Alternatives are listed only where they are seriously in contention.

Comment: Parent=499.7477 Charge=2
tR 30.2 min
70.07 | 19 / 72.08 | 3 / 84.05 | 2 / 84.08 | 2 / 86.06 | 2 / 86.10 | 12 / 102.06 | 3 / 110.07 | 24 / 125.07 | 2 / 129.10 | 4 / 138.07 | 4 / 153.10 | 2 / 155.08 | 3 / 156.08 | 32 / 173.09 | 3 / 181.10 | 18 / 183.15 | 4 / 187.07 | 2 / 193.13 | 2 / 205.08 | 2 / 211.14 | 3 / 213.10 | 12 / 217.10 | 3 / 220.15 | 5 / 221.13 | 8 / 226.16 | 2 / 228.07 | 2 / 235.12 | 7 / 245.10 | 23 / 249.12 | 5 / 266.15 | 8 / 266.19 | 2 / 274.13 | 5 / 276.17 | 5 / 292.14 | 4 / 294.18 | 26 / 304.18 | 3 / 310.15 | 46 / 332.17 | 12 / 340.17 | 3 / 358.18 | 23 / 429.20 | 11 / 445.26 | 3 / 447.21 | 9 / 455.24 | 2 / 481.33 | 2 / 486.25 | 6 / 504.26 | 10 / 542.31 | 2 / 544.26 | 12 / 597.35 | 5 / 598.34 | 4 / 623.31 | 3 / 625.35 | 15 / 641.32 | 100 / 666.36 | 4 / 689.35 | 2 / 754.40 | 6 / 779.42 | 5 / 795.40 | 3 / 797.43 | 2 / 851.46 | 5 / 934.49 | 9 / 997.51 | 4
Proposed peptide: M(+15.99)PLPPHPGH (prob. 99%)
Monoisotopic mass: 997.4804 Da; Error: +0.5 ppm; Matched intensity: 79%
Fragment annotation: 641.32 [y6] | 310.15 [y3] | 156.08 [y1] | 294.18 [b3-CH4SO] | 110.07 [immonium H] | 245.10 [b2] | 358.18 [b3] | 70.07 [immonium P] | 181.10 [b2-CH4SO] | 625.35 [b6-CH4SO] | 213.10 [y2] | 86.10 [immonium L/I] | 332.17 [int(PPH)] | 544.26 [y5] | 429.20 [y4-H2O] | 447.21 [y4] | 235.12 [int(PH)] | 486.25 [int(PPHPG)] | 754.40 [y7] | 779.42 [b8-CH4SO] | 851.46 [y8] | 183.15 [int(PL-CO)] | 292.14 [y3-H2O] | 138.07 [y1-H2O] | 340.17 [b3-H2O] | 217.10 [a2] | 211.14 [int(PL)] | 155.08 [int(PG)] | 445.26 [int(LPPH)] | 689.35 [b6] | 542.31 [int(PLPPH)] | 455.24 [b4]

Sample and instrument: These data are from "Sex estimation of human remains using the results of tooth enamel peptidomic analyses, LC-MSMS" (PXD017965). The sample under study is from Homo sapiens. The sample: material: tooth enamel (archaeological remains). The peptides under study were measured in the absence of a protease digestion step. These spectra were measured on Q Exactive.